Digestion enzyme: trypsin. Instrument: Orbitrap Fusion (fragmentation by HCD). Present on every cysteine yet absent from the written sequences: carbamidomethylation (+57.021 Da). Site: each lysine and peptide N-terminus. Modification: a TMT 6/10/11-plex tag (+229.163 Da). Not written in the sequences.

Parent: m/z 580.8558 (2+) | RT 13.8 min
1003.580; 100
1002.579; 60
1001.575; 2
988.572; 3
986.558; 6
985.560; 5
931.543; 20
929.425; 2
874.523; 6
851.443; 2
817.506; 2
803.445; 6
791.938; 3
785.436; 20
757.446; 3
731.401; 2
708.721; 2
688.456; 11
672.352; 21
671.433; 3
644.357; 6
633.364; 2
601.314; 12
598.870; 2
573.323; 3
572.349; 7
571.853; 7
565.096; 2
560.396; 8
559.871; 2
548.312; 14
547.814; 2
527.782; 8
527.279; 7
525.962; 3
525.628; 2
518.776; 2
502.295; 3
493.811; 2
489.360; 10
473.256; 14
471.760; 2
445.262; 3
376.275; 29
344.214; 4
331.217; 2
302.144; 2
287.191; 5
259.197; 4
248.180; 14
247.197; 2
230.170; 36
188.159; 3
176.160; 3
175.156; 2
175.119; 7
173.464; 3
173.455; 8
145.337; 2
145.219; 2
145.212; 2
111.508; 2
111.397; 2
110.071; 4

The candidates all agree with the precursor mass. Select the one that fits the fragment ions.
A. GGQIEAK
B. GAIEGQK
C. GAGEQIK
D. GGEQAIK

Chosen: D (GGEQAIK). b and y ions matched in the spectrum: 6 for A, 4 for B, 6 for C and 12 for D.

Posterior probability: 99%
Ion assignments:
ion	m/z
cleaved tag	230.170
a(1)	259.197
b(1)	287.191
b(2)	344.214
y(1)	376.275
a(3)	445.262
b(3)	473.256
y(2)	489.360
y(3)	560.396
precursor-H2O 2+	571.853
precursor-NH3 2+	572.349
a(4)	573.323
b(4)	601.314
a(5)	644.357
y(4)-NH3	671.433
b(5)	672.352
y(4)	688.456
a(6)	757.446
b(6)	785.436
y(5)	817.506
y(6)	874.523